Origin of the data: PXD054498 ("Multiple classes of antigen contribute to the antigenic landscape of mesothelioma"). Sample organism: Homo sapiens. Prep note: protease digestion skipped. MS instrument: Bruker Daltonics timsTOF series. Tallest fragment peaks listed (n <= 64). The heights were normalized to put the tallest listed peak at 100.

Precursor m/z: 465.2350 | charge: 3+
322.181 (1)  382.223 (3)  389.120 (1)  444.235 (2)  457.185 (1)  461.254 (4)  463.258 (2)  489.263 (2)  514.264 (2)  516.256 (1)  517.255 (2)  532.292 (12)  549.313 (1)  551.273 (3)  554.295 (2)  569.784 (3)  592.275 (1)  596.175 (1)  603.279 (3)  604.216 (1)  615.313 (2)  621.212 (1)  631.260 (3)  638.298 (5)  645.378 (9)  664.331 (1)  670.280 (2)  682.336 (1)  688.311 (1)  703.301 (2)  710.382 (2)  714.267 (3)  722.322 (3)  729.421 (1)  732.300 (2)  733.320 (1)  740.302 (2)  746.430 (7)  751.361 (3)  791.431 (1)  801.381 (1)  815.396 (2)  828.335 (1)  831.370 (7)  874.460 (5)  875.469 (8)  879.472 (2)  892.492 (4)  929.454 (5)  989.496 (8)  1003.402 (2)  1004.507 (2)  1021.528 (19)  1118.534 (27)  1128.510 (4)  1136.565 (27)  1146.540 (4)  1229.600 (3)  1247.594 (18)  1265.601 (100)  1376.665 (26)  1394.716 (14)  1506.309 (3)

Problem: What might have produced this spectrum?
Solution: KEDEETLARRF
Est. probability: 99%

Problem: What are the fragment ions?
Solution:
322.181	y2
382.223	y6++
461.254	y3-NH3
532.292	y4-NH3
549.313	y4
631.260	b5
645.378	y5-NH3
714.267	b6-H2O
732.300	b6
746.430	y6-NH3
828.335	b7-NH3
874.460	y7-H2O
875.469	y7-NH3
892.492	y7
1004.507	y8-NH3
1021.528	y8
1118.534	y9-H2O
1136.565	y9
1247.594	y10-H2O
1265.601	y10

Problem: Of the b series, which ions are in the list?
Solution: b5 and b6.

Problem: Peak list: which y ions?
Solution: y2, y4, y6, y7, y8, y9 and y10.

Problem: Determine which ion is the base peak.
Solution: m/z 1265.601 represents y10, namely the last 10 residues (EDEETLARRF), charge 1+.

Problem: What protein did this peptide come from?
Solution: CWF19-like protein 1 (CWF19L1, Q69YN2), residues 515 to 525.